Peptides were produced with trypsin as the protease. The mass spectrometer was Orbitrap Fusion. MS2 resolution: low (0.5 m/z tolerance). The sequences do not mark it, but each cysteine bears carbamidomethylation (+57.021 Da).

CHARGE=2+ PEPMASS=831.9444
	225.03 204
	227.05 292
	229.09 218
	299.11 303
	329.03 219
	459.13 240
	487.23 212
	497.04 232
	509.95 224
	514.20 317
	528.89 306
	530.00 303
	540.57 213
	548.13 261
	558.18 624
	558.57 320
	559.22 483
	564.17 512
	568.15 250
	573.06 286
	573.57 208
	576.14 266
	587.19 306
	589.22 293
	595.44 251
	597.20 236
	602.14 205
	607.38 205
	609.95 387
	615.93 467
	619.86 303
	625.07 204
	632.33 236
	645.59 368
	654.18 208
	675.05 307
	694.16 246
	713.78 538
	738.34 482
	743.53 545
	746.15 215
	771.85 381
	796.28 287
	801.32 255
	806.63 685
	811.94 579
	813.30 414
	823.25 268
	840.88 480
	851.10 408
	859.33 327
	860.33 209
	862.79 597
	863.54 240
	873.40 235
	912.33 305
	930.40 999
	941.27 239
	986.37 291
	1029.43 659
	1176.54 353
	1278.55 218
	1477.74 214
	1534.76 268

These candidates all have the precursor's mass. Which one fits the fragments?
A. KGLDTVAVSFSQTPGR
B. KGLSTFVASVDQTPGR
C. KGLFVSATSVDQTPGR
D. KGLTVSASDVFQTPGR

Pick B, KGLSTFVASVDQTPGR. Matched b and y ions stand at 8 for A, 11 for B, 7 for C and 7 for D.

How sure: 99%
Explained peaks:
299.11  b3
329.03  y3
459.13  a5
487.23  b5
558.18  y5
589.22  y11++
859.33  y8
860.33  y8 iso1
873.40  b9-H2O
930.40  y9
1029.43  y10
1176.54  y11
1477.74  y14
1534.76  y15